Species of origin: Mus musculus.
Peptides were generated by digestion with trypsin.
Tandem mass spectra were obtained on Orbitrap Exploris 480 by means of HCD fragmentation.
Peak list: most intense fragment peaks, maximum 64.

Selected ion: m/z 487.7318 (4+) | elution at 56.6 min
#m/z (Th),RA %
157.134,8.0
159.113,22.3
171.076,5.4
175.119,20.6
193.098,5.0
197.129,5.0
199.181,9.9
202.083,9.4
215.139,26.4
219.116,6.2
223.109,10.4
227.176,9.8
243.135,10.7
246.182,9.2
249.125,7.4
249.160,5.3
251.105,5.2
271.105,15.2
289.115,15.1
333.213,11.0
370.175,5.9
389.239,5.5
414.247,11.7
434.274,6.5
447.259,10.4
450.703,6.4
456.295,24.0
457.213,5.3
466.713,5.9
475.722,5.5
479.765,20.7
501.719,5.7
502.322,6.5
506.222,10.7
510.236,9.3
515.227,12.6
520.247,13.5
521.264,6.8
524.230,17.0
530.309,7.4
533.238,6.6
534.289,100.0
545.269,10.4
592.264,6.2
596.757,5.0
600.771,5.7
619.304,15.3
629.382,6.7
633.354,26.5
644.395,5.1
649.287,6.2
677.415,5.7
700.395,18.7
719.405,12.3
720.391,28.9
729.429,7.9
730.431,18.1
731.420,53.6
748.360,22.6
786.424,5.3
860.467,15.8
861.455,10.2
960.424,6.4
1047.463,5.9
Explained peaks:
m/z 246.182: y2 +VK
m/z 333.213: y3 +S
m/z 447.259: y4 +N
m/z 534.289: y5 +S
m/z 633.354: y6 +V
m/z 720.391: y7 +S
m/z 510.236: b4
m/z 533.238: b9^2+
m/z 960.424: b8-H2O
m/z 1047.463: b9-H2O
m/z 524.230: b9-H2O^2+
m/z 649.287: b11-H2O^2+
m/z 271.105: internal-SNS-H2O
m/z 289.115: internal-SNS
Best hit: EDKHFGYTSYSVSNSVK
Assignment confidence: 99%
Modified residues: none; Precursor mass error: -1.5 ppm; Share of listed intensity explained: 33%; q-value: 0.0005; Residues the ladder does not order: E1-H4, F5-S9, V16-K17